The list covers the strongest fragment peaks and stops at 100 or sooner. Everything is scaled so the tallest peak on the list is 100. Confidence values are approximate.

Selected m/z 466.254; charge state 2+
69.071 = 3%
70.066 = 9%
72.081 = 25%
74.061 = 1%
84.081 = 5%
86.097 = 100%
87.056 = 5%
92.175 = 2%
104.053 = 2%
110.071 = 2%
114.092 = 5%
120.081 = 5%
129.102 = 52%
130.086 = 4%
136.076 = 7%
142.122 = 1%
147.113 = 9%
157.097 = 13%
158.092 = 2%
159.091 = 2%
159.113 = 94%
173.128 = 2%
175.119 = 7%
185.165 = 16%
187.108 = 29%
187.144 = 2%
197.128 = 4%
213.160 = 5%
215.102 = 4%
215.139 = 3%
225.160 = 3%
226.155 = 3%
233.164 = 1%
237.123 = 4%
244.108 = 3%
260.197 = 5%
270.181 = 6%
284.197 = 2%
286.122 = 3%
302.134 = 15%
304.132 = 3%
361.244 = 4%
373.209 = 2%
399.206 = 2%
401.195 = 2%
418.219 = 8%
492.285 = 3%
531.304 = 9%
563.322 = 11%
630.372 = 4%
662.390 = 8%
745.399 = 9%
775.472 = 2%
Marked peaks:
| m/z | ion |
|---|---|
| 175.119 | y1 |
| 418.219 | y3 |
| 531.304 | y4 |
| 630.372 | y5 |
| 745.399 | y6 |
| 187.108 | b2 |
| 302.134 | b3 |
| 158.092 | y1-NH3 |
| 159.113 | a2 |
| 185.165 | internal-VI-CO |
| 213.160 | internal-VI |
| 215.102 | internal-VD |
| 244.108 | internal-GW |
| 270.181 | internal-VIG |
| 72.081 | imm(V) |
| 86.097 | imm(L/I) |
| 159.091 | imm(W) |
Sequence: SVDVIGWR [99%]
Share of listed intensity explained: 64%
Cleavages seen: 5 of 7
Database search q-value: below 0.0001
From protein: Tail-specific protease (prc, B6ELC6)
Taxon: Aliivibrio salmonicida
Measured neutral mass: 930.493 Da

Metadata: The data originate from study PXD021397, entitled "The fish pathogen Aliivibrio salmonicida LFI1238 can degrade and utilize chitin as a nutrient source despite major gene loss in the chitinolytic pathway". This sample is of Aliivibrio salmonicida LFI1238 origin. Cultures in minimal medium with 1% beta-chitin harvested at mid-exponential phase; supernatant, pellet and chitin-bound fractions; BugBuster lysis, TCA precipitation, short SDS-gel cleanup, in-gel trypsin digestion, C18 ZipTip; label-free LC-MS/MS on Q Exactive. Conditions of this sample: strain: LFI1238; medium: minimal medium with 1% beta-chitin as sole carbon source; time: mid-exponential phase. Digestion protease: trypsin. These are HCD spectra acquired on Q Exactive.